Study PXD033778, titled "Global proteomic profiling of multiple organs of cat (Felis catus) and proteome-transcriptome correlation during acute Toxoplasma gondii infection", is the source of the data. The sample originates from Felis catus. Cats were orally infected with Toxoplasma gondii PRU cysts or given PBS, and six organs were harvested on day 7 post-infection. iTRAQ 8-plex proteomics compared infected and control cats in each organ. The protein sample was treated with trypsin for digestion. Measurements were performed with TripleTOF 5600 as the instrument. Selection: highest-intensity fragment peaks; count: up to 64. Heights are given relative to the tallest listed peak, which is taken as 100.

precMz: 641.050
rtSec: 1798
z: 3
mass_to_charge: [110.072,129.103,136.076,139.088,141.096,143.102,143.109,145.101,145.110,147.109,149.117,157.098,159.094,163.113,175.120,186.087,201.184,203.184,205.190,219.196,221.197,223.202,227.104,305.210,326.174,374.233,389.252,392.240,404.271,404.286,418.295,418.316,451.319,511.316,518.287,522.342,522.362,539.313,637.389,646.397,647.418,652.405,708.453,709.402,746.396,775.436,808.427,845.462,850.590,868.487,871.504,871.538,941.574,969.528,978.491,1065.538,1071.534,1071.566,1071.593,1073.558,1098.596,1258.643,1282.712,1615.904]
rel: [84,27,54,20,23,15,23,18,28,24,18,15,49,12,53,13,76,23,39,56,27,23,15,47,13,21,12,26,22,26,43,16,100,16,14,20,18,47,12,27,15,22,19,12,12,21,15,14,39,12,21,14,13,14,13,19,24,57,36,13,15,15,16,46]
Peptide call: [+304.2054]-LK[+304.2054]PEVVEELTR (0.90)
Mods: an iTRAQ 8-plex tag on the N-terminus and an iTRAQ 8-plex tag on K2 | Elemental formula: C72[13C]14H149N21[15N]2O25 | Backbone bonds with an ion: 7 of 10 | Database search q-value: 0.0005 | From protein: Neuronal calcium sensor 1 (NCS1, A0ABI8AE73) | Location: 8-18 | Species: Felis catus | Measured neutral mass: 1920.128 Da | Order not shown by the fragments: P3-E4, V6-E7, L9-T10
Labelled peaks:
  175.120 y1 +R
  389.252 y3 +LT
  518.287 y4 +E
  746.396 y6 +VE
  845.462 y7 +V
  1071.566 y9 +PE
  418.295 b1 +[+304.2054]-L
  850.590 b2 +K[+304.2054]
  305.210 cleaved tag